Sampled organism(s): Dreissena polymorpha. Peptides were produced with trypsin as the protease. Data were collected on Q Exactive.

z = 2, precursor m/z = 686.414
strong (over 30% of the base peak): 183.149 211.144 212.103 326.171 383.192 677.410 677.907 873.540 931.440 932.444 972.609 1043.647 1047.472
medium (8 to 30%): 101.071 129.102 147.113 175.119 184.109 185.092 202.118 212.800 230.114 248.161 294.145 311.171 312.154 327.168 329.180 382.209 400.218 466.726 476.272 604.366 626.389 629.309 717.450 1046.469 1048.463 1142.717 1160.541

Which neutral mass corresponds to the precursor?
Neutral mass = 2 × (m/z − 1.00728) = 1370.813 Da.

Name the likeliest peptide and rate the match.
QTVAVGVIKEVTK
Est. probability: 99%

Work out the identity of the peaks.
873.540: y8+
677.907: precursor-NH3++
383.192: b4-NH3+
972.609: y9+
1043.647: y10+
212.103: b2-H2O+
677.410: precursor-H2O++
312.154: b3-NH3+
230.114: b2+
1142.717: y11+
311.171: b3-H2O+
129.102: y1-H2O+
717.450: y6+
248.161: y2+
382.209: b4-H2O+
400.218: b4+
329.180: b3+
604.366: y5+
147.113: y1+
202.118: a2+
476.272: y4+
101.071: a1+